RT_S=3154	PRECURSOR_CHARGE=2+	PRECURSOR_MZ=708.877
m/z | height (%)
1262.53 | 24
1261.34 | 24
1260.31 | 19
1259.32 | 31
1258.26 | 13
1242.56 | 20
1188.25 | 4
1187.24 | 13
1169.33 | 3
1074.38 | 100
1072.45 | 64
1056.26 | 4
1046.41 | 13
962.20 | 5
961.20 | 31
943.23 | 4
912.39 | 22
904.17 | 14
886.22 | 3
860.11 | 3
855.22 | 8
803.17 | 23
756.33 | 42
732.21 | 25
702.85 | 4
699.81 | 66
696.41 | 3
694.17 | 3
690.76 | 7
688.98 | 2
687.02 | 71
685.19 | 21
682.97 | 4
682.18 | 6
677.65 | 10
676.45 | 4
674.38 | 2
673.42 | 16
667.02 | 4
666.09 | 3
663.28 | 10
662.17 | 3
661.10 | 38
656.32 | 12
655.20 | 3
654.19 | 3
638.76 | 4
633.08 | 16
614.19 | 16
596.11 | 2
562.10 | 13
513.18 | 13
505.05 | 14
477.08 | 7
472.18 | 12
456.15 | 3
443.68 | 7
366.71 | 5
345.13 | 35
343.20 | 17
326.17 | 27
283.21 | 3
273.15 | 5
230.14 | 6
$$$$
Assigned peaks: y4 456.15, y5 513.18, y6 614.19, y7 685.19, y8 756.33, y9 855.22, y10 912.39, y11 1072.45, b1 345.13, b2 505.05, b3 562.10, b4 661.10, b5 732.21, b6 803.17, b7 904.17, b8 961.20, b9 1074.38, b11 1242.56, y3-NH3 326.17, y6-H2O 596.11, b7-H2O 886.22, b8-H2O 943.23, b9-H2O 1056.26, a2 477.08, a4 633.08, a9 1046.41, y3 or y7^2 343.20, parent-H2O^2 699.81, b4 M+1 662.17, b8 M+1 962.20
Best hit: (tmt)-DC(cam)GVAATGLPAR
Certainty: 99%
Modifications: a TMT 6/10/11-plex tag on the N-terminus and carbamidomethylation on C2
Chemical formula: C56[13C]4H102N17[15N]O19S
Calculated monoisotopic mass: 1415.7394 Da
Protein: Neuralized-like protein 4 (Neurl4, Q5NCX5)
Residues: 179-190
Neutral mass: 1415.739 Da

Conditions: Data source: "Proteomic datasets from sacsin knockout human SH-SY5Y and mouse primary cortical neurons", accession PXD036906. Species of origin: Mus musculus. Peptides were generated by digestion with trypsin. Acquired with CID fragmentation. Fragment masses are of low resolution, good to about 0.5 m/z.